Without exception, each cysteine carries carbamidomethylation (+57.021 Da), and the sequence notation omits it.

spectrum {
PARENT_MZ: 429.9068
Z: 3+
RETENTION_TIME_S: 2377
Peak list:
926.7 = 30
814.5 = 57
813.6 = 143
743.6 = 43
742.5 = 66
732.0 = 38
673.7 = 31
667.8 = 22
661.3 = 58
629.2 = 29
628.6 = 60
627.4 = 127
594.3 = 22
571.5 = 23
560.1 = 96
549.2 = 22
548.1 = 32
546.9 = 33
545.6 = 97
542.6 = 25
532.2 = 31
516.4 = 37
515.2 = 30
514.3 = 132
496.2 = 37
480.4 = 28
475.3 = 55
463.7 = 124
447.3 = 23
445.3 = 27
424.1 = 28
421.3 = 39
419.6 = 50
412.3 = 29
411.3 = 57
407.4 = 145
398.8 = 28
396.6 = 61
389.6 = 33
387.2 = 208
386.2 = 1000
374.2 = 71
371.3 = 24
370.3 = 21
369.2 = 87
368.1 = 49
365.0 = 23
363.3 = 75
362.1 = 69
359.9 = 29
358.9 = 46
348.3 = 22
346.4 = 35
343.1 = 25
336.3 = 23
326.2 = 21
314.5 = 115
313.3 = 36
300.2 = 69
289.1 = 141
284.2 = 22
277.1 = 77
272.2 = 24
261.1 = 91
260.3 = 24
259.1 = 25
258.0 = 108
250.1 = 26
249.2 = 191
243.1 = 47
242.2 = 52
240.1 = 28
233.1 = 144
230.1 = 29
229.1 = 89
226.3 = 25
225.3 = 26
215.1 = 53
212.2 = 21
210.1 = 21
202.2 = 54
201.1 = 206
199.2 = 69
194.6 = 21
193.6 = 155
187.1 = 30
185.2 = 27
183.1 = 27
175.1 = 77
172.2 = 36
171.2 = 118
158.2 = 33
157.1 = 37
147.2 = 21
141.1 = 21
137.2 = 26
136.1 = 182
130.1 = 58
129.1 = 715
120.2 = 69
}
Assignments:
m/z 175.1: y1
m/z 289.1: y3
m/z 386.2: y4
m/z 193.6: y4++
m/z 514.3: y5
m/z 258.0: y5++
m/z 627.4: y6
m/z 314.5: y6++
m/z 742.5: y7
m/z 813.6: y8
m/z 407.4: y8++
m/z 463.7: y9++
m/z 545.6: y10++
m/z 199.2: b2
m/z 362.1: b3
m/z 475.3: b4
m/z 661.3: b6
m/z 369.2: y4-NH3
m/z 171.2: a2
m/z 136.1: imm(Y)
m/z 370.3: y4-NH3 isotope
m/z 387.2: y4 isotope
m/z 515.2: y5 isotope
m/z 628.6: y6 isotope
m/z 814.5: y8 isotope
Rank 1: TPYIADLKPGGR
Confidence: almost certain, 99%
Molecular formula: C58H94N16O17 | Theoretical neutral mass: 1286.6983 Da | Precursor mass error: +0.2 ppm | Cleavages seen: 9 of 11 | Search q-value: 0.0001 | Source protein: Dihydroxy-acid dehydratase (ilvD, A0A1P8QVI2) | Residues: 307-318 | Organism: Methylorubrum extorquens | Neutral mass: 1286.699 Da

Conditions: Source organism: Methylorubrum extorquens PA1. Sample conditions: strain: PA1; material: bacterial cells. Peptides were produced with trypsin as the protease. Instrument = Orbitrap Fusion; fragmentation = HCD. Expect fragment mass errors of up to 0.5 m/z.